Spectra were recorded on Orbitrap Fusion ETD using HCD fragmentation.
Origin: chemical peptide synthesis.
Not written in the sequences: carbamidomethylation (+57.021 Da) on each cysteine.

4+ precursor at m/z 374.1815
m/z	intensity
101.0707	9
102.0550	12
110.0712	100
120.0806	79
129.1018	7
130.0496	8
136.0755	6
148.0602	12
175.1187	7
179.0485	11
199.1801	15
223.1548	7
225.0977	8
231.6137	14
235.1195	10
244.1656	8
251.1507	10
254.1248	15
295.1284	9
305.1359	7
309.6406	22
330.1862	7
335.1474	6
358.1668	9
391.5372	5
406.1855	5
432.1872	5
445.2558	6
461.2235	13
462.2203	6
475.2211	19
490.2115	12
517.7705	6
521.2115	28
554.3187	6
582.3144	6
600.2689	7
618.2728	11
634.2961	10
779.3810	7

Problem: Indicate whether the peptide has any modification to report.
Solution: No.

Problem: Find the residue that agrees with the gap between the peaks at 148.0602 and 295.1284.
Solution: Gap 147.0682: phenylalanine (F), residue mass 147.0684.

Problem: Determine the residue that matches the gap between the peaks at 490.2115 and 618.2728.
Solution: Gap: 128.0613 | Match: glutamine (Q) | Residue mass: 128.0586

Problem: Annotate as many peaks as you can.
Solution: y1 at 148.0602 | y2 at 295.1284 | y3 at 432.1872 | y6 at 779.3810 | b2 at 225.0977 | b4 at 490.2115 | b5 at 618.2728 | b5++ at 309.6406 | b6++ at 358.1668 | b8++ at 475.2211 | y1-H2O at 130.0496 | b3-H2O at 335.1474 | a4 at 462.2203 | int HL-CO at 223.1548 | int PH at 235.1195 | int HL at 251.1507 | int PPHL at 445.2558 | int PPHLH at 582.3144 | imm(Q) at 101.0707 | imm(E) at 102.0550 | imm(H) at 110.0712 | imm(F) at 120.0806

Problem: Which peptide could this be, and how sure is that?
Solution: {"HSQHQPPHLHFE": "99%"}

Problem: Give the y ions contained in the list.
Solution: y1, y2, y3 and y6.